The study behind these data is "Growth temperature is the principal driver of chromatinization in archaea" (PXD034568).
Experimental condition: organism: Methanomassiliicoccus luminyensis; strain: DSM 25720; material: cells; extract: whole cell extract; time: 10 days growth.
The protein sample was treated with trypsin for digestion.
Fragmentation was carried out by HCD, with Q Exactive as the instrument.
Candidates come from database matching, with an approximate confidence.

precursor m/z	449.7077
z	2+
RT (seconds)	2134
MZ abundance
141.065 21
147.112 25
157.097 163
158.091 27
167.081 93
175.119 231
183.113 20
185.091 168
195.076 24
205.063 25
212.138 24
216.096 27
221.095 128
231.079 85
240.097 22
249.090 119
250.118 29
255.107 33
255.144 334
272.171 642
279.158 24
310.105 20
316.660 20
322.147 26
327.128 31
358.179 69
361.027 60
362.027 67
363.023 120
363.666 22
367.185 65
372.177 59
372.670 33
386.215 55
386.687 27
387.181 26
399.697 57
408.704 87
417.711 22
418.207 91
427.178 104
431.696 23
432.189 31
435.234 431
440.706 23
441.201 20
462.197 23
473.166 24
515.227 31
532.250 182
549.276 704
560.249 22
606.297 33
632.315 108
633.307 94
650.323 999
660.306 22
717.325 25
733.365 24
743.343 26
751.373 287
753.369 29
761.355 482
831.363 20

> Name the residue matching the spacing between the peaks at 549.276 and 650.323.
The gap amounts to 101.047; the matching residue is threonine (T) at residue mass 101.048.

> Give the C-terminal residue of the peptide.
It is arginine (R).

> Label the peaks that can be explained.
650.323 (y5); 549.276 (y4); 272.171 (y2); 435.234 (y3); 255.144 (y2-NH3); 751.373 (y6); 175.119 (y1); 532.250 (y4-NH3); 185.091 (b2-CH4SO); 221.095 (a2); 249.090 (b2); 632.315 (y5-H2O); 418.207 (y3-NH3); 231.079 (b2-H2O); 367.185 (y6-H2O++); 158.091 (y1-NH3); 216.096 (internal TN); 733.365 (y6-H2O); 440.706 (parent-H2O++); 316.660 (y5-H2O++)

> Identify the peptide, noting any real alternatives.
1) M(ox)TTNYPR, 0.99

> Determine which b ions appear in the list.
b2.

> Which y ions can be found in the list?
y1, y2, y3, y4, y5 and y6.

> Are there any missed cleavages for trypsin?
Zero missed sites.